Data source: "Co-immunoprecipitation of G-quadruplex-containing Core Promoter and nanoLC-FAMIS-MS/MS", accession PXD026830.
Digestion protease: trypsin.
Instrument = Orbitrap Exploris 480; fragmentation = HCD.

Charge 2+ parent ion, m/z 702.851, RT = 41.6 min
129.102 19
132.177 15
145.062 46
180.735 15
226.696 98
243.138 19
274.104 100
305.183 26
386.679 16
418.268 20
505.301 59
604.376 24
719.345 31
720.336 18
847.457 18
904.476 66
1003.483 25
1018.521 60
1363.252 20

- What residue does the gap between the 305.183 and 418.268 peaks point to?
  The difference is 113.085, which corresponds to leucine or isoleucine (L/I), residue mass 113.084.

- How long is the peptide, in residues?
  The peptide has 14 residues.

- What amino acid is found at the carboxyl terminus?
  Lysine (K).

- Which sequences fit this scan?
  - SGELNGDQVSLGTK - confident, 99%

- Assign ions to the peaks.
  305.183 (y3); 418.268 (y4); 505.301 (y5); 604.376 (y6); 847.457 (y8); 904.476 (y9); 1018.521 (y10); 145.062 (b2); 274.104 (b3); 129.102 (y1-H2O)

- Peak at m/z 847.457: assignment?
  The m/z 847.457 peak is y8, meaning the last 8 residues (DQVSLGTK), charge 1+.